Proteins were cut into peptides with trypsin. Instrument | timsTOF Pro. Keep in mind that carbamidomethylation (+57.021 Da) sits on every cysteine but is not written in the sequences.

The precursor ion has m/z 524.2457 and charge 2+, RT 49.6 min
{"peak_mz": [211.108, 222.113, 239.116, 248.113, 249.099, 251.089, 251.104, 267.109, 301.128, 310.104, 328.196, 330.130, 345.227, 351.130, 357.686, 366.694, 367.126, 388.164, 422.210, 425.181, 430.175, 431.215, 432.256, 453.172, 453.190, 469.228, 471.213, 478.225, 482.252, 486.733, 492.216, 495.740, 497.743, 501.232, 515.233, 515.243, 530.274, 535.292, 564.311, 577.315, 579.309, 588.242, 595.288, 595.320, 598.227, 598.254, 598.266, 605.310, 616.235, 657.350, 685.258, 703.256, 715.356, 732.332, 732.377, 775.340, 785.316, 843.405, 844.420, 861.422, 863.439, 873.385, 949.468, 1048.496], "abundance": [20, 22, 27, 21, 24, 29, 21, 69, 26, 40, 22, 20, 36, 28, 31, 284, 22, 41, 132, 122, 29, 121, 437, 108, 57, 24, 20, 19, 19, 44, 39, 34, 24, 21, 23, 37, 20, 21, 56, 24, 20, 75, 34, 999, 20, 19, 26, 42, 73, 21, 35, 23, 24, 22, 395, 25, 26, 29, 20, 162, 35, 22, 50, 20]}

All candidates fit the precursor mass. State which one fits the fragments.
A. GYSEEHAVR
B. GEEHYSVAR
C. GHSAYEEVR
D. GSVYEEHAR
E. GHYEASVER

Answer: B
Match counts for b and y ions: 4 for A, 11 for B, 2 for C, 2 for D and 2 for E.

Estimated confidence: 0.99
What each peak is:
m/z 239.116: int(EH-CO)
m/z 249.099: int(EH-H2O)
m/z 251.104: int(YS)
m/z 267.109: int(EH)
m/z 301.128: int(HY)
m/z 328.196: y3-NH3
m/z 345.227: y3
m/z 357.686: y6-H2O^2+
m/z 366.694: y6^2+
m/z 388.164: int(HYS)
m/z 422.210: y7-H2O^2+
m/z 425.181: a4
m/z 430.175: int(EHY)
m/z 431.215: y7^2+
m/z 432.256: y4
m/z 453.172: b4
m/z 486.733: y8-H2O^2+
m/z 495.740: y8^2+
m/z 515.243: prec-H2O^2+
m/z 577.315: y5-H2O
m/z 588.242: a5
m/z 595.320: y5
m/z 598.227: b5-H2O
m/z 616.235: b5
m/z 685.258: b6-H2O
m/z 715.356: y6-NH3
m/z 732.377: y6
m/z 843.405: y7-H2O
m/z 861.422: y7
m/z 873.385: b8